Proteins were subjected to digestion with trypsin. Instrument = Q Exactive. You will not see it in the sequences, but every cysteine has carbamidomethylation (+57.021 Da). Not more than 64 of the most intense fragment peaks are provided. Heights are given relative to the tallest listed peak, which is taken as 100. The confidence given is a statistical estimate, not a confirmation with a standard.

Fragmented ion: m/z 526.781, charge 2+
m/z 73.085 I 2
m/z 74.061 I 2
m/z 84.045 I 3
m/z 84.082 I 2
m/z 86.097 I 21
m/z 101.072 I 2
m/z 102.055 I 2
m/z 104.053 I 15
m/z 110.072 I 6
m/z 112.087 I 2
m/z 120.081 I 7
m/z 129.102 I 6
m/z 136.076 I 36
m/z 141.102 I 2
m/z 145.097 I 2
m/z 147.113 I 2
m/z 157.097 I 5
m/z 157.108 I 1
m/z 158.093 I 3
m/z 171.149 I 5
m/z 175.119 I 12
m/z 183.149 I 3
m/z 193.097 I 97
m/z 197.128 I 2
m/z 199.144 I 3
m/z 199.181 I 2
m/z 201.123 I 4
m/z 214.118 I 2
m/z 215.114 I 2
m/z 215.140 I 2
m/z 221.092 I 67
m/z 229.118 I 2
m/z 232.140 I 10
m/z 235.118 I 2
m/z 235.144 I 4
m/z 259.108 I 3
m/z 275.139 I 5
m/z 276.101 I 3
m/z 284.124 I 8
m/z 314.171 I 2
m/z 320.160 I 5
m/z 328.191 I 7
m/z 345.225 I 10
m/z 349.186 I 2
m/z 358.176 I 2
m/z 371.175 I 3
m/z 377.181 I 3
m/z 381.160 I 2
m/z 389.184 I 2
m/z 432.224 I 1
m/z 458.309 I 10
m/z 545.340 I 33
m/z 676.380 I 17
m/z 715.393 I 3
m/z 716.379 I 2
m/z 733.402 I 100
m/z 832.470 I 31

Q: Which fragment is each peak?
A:
86.097	imm(L/I)
104.053	imm(M)
112.087	imm(R-NH3)
129.102	internal-VG-CO
136.076	imm(Y)
157.097	internal-VG
157.108	y1-H2O
158.093	y1-NH3
175.119	y1
193.097	a2
201.123	internal-SL
215.114	y2-NH3
221.092	b2
232.140	y2
276.101	internal-GMS
320.160	b3
345.225	y3
349.186	a4
377.181	b4
389.184	internal-GMSL
458.309	y4
545.340	y5
676.380	y6
715.393	y7-H2O
716.379	y7-NH3
733.402	y7
832.470	y8

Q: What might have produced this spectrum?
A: GYVGMSLLGR
ID confidence: 99%
Not ruled out: none

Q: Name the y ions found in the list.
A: y1, y2, y3, y4, y5, y6, y7 and y8.

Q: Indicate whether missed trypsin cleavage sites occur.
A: Count: 0.

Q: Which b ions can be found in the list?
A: b2, b3 and b4.